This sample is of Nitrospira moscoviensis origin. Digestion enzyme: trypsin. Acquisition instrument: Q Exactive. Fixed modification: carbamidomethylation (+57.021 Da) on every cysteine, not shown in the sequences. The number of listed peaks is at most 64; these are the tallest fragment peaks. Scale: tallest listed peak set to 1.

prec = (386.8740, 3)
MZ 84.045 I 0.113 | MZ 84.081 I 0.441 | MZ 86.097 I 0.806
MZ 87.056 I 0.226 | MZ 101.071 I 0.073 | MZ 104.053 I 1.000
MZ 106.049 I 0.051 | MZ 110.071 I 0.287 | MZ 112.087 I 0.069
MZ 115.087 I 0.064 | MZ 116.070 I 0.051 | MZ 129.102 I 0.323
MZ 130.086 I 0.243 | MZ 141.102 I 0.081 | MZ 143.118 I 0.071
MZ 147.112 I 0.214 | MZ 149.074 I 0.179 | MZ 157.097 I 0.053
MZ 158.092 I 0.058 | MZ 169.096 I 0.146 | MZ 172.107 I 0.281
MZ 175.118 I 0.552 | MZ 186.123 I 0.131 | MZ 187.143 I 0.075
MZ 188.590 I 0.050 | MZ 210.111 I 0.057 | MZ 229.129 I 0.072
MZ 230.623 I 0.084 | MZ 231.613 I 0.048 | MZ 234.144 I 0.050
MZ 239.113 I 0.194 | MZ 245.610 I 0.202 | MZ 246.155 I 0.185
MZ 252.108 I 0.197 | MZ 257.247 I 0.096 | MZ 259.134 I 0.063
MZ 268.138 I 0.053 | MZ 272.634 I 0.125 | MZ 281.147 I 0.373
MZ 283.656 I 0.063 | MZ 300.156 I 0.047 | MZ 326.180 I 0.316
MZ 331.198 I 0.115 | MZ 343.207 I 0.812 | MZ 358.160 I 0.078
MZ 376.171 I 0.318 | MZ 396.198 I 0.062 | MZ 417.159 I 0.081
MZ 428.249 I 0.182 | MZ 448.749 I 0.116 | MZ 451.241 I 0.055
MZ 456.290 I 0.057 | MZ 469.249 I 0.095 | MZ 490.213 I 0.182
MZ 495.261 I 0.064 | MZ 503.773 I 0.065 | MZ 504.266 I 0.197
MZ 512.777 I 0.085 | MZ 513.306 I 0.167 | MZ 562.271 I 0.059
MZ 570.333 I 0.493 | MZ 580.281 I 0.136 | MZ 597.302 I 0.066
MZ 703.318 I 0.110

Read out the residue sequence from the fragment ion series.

Precursor neutral mass is 1157.600 Da (m/z 386.8740, charge state 3+).

The y ladder begins at 19.018 (water plus a proton) and is read from the C-terminus:
y1 175.118: +156.100 = R
y2 246.155: +71.037 = A
y3 343.207: +97.052 = P
y4 456.290: +113.083 = L/I
y? 570.333: +114.043 = a gap consistent with N, or G + G
Remaining mass between the last y ion and MH+: 588.27 = an unread stretch

b ions, from the N-terminus, starting at a proton (1.007):
b2 239.113: +238.106 = a gap (could be H + T, in either order)
b3 376.171: +137.058 = H
b4 490.213: +114.042 = N
b? 703.318: +213.105 = a gap (could be G + R, or N + V, in either order)

The complement of y 570.333 lies 99.07 from b 490.213: V

Sequence with mass gaps: <gap 238.106>HNV<gap 114.043>LPAR. L is written for L/I.

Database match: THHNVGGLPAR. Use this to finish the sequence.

238.106 = TH (calculated 238.107)
114.043 = GG (calculated 114.043)
Total: 1157.605 Da calculated, 1157.600 Da from the precursor.

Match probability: 99%
Interpreted peaks: 343.207 y3, 86.097 Imm-L/I, 175.118 y1, 570.333 y6, 129.102 internal VG-CO, 376.171 b3, 326.180 y3-NH3, 110.071 Imm-H, 172.107 y3++, 87.056 Imm-N, 245.610 b4++, 252.108 internal HN, 239.113 b2, 246.155 y2, 490.213 b4, 169.096 internal PA, 703.318 b7, 141.102 internal PA-CO, 358.160 b3-H2O, 229.129 y2-NH3, 112.087 Imm-R-NH3, 158.092 y1-NH3, 456.290 y4, 157.097 internal VG, 188.590 b3++